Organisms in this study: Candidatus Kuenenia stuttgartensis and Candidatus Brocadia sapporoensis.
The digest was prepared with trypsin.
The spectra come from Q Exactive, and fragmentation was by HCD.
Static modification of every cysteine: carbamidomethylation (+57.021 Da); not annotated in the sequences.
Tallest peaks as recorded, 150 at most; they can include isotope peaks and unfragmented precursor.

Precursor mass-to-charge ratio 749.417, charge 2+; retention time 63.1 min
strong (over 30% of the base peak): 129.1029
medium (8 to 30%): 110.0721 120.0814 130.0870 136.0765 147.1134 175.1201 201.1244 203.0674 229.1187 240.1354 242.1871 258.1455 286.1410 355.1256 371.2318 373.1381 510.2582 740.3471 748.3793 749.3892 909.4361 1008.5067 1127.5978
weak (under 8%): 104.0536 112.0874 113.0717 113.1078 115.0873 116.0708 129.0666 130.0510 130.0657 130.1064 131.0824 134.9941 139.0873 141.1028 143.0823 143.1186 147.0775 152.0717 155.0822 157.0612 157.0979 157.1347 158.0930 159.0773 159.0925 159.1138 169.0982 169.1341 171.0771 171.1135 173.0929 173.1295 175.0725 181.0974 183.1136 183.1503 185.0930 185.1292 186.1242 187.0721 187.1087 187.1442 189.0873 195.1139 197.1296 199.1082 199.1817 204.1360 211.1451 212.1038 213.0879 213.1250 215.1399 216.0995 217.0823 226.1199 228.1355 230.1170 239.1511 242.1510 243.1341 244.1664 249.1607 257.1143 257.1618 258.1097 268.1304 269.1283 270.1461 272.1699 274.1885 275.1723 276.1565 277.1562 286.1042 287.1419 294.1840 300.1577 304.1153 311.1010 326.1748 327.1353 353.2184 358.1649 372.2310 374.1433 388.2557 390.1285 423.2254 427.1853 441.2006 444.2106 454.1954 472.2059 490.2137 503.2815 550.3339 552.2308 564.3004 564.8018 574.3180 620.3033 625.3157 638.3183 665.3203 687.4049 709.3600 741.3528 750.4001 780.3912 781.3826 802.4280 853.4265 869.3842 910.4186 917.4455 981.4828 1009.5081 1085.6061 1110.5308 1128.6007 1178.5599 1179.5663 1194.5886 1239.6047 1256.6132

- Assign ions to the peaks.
  - 147.11: y1
- 275.17: y2
- 388.26: y3
- 503.28: y4
- 574.32: y5
- 687.40: y6
- 802.43: y7
- 917.45: y8
- 1127.60: y10
- 564.30: y10^2+
- 242.19: b2
- 371.23: b3
- 129.10: y1-18
- 130.09: y1-17
- 257.16: y2-18
- 258.15: y2-17
- 1239.60: y11-17
- 620.30: y11-17^2+
- 353.22: b3-18
- 564.80: y10^2+ isotope
- 1128.60: y10 isotope

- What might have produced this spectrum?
  * IKEPLDDLADLQK (0.99)